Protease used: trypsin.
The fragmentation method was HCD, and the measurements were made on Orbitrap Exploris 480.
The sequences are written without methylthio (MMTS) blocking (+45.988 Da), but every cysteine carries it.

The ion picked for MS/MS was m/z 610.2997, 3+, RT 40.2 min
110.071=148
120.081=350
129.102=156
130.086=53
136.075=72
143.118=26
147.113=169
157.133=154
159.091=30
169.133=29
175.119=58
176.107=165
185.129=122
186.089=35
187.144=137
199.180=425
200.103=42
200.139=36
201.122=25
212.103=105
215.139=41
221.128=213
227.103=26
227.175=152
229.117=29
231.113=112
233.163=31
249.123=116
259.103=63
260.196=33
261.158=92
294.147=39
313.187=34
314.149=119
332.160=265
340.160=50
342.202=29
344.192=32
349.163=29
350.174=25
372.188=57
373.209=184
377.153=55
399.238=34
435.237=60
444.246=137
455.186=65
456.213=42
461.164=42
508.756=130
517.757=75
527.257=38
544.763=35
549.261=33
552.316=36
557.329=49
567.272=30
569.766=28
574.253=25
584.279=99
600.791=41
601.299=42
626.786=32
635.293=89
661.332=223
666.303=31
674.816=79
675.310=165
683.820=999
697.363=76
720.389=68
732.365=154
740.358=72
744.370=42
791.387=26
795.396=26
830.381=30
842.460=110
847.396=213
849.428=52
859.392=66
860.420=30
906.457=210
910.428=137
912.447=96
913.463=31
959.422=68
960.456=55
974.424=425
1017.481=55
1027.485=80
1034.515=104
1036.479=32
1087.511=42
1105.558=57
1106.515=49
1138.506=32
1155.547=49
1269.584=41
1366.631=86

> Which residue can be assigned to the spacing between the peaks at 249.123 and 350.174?
Gap of 101.051 observed, consistent with residue mass 101.048 for threonine (T).

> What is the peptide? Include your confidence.
FTTIPNQDSQLGHENK
Posterior probability: 0.99

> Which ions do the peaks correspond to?
y12(2+)	683.820
F immonium	120.081
b3-H2O	332.160
a2	221.128
y1	147.113
y12-NH3(2+)	675.310
y1-H2O	129.102
H immonium	110.071
b2	249.123
b2-H2O	231.113
y5	584.279
y8	912.447
y2	261.158
y11(2+)	635.293
y12	1366.631
y9	1027.485
y12-H2O(2+)	674.816
y6	697.363
y13(2+)	740.358
internal-PNQD	455.186
y3-H2O	372.188
y1-NH3	130.086
internal-PNQ	340.160
y10	1155.547
y11	1269.584
y4	527.257
y11-NH3(2+)	626.786
y10-NH3	1138.506
y10-NH3(2+)	569.766
b3	350.174